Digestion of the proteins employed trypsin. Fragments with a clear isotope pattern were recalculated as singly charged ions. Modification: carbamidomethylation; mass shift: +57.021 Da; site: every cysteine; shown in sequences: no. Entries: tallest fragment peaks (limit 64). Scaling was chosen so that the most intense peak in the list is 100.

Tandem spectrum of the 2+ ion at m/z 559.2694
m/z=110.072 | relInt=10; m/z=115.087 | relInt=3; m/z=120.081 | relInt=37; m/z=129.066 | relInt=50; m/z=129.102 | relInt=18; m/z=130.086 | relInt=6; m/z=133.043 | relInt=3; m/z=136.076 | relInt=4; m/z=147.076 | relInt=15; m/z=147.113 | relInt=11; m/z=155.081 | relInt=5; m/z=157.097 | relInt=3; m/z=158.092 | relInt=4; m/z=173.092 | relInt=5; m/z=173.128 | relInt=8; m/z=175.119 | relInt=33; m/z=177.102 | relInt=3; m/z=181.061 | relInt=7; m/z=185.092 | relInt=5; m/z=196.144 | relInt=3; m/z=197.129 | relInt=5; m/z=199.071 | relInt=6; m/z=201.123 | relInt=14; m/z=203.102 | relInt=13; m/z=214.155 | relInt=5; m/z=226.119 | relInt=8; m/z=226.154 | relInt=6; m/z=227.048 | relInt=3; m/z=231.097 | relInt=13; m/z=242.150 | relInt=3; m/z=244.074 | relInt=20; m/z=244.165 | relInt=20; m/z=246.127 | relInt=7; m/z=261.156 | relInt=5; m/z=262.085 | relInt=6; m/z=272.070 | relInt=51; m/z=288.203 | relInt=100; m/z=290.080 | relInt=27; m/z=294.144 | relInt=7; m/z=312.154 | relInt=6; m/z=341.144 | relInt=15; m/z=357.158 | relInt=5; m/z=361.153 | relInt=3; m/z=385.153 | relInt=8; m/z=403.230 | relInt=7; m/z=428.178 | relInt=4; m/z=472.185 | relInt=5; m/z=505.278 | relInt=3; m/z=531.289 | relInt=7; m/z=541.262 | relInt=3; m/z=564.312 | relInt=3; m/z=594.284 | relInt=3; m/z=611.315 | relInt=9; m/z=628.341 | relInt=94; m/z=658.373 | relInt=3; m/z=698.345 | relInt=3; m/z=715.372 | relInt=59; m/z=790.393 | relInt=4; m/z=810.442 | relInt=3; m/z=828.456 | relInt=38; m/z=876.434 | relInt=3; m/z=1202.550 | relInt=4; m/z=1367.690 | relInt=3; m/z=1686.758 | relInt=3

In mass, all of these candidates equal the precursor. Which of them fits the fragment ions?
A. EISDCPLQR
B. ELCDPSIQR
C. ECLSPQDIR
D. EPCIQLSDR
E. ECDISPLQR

Option C, ECLSPQDIR. Matched b and y fragment ions: 1 for A, 2 for B, 8 for C, 1 for D and 3 for E.

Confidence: 99%
Peak labels:
* 133.043 = imm(C(cam))
* 157.097 = int. SP-CO
* 158.092 = y1-NH3
* 173.128 = int. LS-CO
* 175.119 = y1
* 185.092 = int. SP
* 201.123 = int. LS
* 226.119 = int. PQ
* 262.085 = a2
* 272.070 = b2-H2O
* 288.203 = y2
* 290.080 = b2
* 341.144 = int. PQD
* 361.153 = int. CLS
* 385.153 = b3-H2O
* 403.230 = y3
* 428.178 = int. SPQD
* 472.185 = b4-H2O
* 531.289 = y4
* 611.315 = y5-NH3
* 628.341 = y5
* 698.345 = y6-NH3
* 715.372 = y6
* 810.442 = y7-H2O
* 828.456 = y7